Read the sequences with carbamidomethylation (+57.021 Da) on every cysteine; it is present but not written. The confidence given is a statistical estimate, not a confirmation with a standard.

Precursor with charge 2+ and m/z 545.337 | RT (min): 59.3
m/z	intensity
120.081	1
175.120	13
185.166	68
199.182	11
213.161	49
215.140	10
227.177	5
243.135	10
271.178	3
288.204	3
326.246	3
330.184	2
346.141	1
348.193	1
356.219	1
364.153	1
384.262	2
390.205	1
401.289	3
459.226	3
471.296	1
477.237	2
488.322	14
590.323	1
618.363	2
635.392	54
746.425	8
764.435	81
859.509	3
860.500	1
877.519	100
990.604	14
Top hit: VLIEFSLLR, 0.99
Matched intensity: 99% | Backbone bonds with an ion: 8 of 8 | Observed mass: 1088.659 Da | Residues the ladder does not order: none
Annotation: imm F = 120.081 | y1 = 175.120 | a2 = 185.166 | internal LI-CO = 199.182 | b2 = 213.161 | internal IE-CO = 215.140 | internal LI = 227.177 | internal IE = 243.135 | y2-NH3 = 271.178 | y2 = 288.204 | b3 = 326.246 | internal FSL-H2O = 330.184 | internal EFS-H2O = 346.141 | internal FSL = 348.193 | internal LIE = 356.219 | internal EFS = 364.153 | y3-NH3 = 384.262 | internal IEF = 390.205 | y3 = 401.289 | y4-NH3 = 471.296 | internal IEFS = 477.237 | y4 = 488.322 | y5-NH3 = 618.363 | y5 = 635.392 | y6-H2O = 746.425 | y6 = 764.435 | y7-H2O = 859.509 | y7-NH3 = 860.500 | y7 = 877.519 | y8 = 990.604

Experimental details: The peptides result from digestion with trypsin. Instrument used: Orbitrap Exploris 480. Fragmentation used: HCD.